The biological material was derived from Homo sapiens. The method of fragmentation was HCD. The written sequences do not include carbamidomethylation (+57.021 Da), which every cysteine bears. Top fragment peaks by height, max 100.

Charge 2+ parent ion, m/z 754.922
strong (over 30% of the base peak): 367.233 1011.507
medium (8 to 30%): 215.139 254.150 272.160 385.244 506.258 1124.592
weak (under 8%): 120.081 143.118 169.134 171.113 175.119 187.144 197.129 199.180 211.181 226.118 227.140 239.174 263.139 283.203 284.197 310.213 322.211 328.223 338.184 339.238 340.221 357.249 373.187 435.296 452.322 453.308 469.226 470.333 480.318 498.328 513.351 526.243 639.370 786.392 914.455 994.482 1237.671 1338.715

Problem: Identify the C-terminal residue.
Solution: R = arginine.

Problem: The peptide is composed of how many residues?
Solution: 13 residues.

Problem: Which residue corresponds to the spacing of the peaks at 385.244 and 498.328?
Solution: The observed gap, 113.084, agrees with the residue mass of leucine or isoleucine (L/I), 113.084.

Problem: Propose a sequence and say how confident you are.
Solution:
  GITLLPQFLGMYR (confidence 99%)

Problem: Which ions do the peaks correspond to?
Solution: 175.12 [y1 +R], 338.18 [y2 +Y], 469.23 [y3 +M], 526.24 [y4 +G], 786.39 [y6 +FL], 914.46 [y7 +Q], 1011.51 [y8 +P], 506.26 [y8^2], 1124.59 [y9 +L], 1237.67 [y10 +L], 1338.72 [y11 +T], 171.11 [b2 +GI], 272.16 [b3 +T], 385.24 [b4 +L], 498.33 [b5 +L], 994.48 [y8-17], 254.15 [b3-18], 367.23 [b4-18], 480.32 [b5-18], 143.12 [a2], 357.25 [a4], 470.33 [a5], 187.14 [int IT-28], 197.13 [int IT-18], 215.14 [int IT], 226.12 [int PQ], 310.21 [int ITL-18], 328.22 [int ITL], 373.19 [int PQF], 120.08 [Imm-F]

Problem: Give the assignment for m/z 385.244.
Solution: m/z 385.244 = b4; the first 4 residues (GITL), charge 1+.

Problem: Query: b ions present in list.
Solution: b2, b3, b4 and b5.

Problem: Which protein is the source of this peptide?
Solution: Phosphatidylinositol 5-phosphate 4-kinase type-2 alpha (PIP4K2A, P48426), residues 171 to 183.